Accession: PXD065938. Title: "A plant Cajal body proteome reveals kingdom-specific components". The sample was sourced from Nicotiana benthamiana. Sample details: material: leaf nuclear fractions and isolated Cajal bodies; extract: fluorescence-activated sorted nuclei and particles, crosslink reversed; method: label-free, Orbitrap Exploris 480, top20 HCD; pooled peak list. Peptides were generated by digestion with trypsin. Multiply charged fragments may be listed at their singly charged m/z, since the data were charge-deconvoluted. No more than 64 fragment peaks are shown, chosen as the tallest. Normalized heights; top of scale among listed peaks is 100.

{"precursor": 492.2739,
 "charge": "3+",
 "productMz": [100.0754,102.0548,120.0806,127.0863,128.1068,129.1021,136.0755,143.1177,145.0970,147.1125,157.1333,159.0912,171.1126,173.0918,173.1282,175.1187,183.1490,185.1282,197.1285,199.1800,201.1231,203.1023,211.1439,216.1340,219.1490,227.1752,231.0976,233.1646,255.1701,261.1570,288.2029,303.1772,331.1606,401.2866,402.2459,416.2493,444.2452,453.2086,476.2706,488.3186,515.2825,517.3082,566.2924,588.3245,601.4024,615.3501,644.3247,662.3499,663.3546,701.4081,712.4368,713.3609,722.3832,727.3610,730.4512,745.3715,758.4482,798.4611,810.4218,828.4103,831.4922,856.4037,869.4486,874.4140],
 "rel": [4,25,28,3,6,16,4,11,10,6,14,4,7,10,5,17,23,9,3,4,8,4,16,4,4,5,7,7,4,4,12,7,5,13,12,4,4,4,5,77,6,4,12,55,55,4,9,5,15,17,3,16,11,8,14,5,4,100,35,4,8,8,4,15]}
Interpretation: SKDIAETEISLLR (almost certain)
Modified residues: none
Calculated mass: 1473.8039 Da
Mass error: -2.7 ppm
Share of listed intensity explained: 35%
Backbone bonds with an ion: 11 of 12
Matched peaks:
immonium E: 102.0548
y1+: 175.1187
b2+: 216.1340
y2+: 288.2029
b3+: 331.1606
y3+: 401.2866
y7++: 416.2493
b4+: 444.2452
y4+: 488.3186
b5+: 515.2825
y5+: 601.4024
b6+: 644.3247
y6-H2O+: 712.4368
b7-H2O+: 727.3610
y6+: 730.4512
b7+: 745.3715
y7+: 831.4922
b8-H2O+: 856.4037
b8+: 874.4140